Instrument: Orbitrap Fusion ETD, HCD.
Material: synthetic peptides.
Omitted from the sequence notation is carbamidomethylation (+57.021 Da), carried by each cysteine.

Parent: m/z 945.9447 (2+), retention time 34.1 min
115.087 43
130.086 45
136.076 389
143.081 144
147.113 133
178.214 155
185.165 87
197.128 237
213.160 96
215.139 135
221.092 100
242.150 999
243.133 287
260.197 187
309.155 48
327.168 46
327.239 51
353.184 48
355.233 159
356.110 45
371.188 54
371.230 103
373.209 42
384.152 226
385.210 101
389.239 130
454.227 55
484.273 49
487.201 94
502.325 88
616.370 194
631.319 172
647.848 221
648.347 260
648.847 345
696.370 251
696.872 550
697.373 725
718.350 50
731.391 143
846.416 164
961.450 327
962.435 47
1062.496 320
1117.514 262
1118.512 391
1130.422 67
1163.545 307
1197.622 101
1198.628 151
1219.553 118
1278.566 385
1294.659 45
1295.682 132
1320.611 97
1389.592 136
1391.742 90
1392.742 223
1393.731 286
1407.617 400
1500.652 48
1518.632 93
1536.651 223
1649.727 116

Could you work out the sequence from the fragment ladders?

A neutral mass of 1889.875 Da follows from the precursor at m/z 945.9447 with charge 2+.

y series, read from the C-terminus, beginning at water plus a proton (19.018):
y1 147.113: +128.095 = K
y2 260.197: +113.084 = L/I
y3 389.239: +129.042 = E
y4 502.325: +113.086 = L/I
y5 616.370: +114.045 = N
y6 731.391: +115.021 = D
y7 846.416: +115.025 = D
y8 961.450: +115.034 = D
y9 1062.496: +101.046 = T
y10 1163.545: +101.049 = T
y11 1278.566: +115.021 = D
y12 1407.617: +129.051 = E
y13 1536.651: +129.034 = E
y14 1649.727: +113.076 = L/I
Delta mass, final y ion to intact peptide (MH+): 241.16 = perhaps L/I + Q (order unknown)

Here is the b series, read from the N-terminus and starting from a proton (1.007):
b2 143.081: +142.074 = maybe A + A
b3 242.150: +99.069 = V
b4 355.233: +113.083 = L/I
b5 484.273: +129.040 = E

These steps get as far as <142.074>VLEEDTTDDDNLELK, leaving the gaps open. Read L as L or I.

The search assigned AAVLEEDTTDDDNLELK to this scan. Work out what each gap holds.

The gap of 142.074 is AA, calculated 142.074.
Calculated mass 1889.874 Da; observed 1889.875 Da.

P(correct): 0.99
Fragment assignments:
* 147.113 = y1 +K
* 260.197 = y2 +L
* 389.239 = y3 +E
* 502.325 = y4 +L
* 616.370 = y5 +N
* 731.391 = y6 +D
* 846.416 = y7 +D
* 961.450 = y8 +D
* 1062.496 = y9 +T
* 1163.545 = y10 +T
* 1278.566 = y11 +D
* 1407.617 = y12 +E
* 1536.651 = y13 +E
* 1649.727 = y14 +L
* 143.081 = b2 +AA
* 242.150 = b3 +V
* 355.233 = b4 +L
* 484.273 = b5 +E
* 130.086 = y1-NH3
* 371.230 = y3-H2O
* 1518.632 = y13-H2O
* 115.087 = a2
* 327.239 = a4
* 185.165 = int. VL-CO
* 213.160 = int. VL
* 215.139 = int. LE-CO
* 243.133 = int. LE
* 487.201 = int. LEED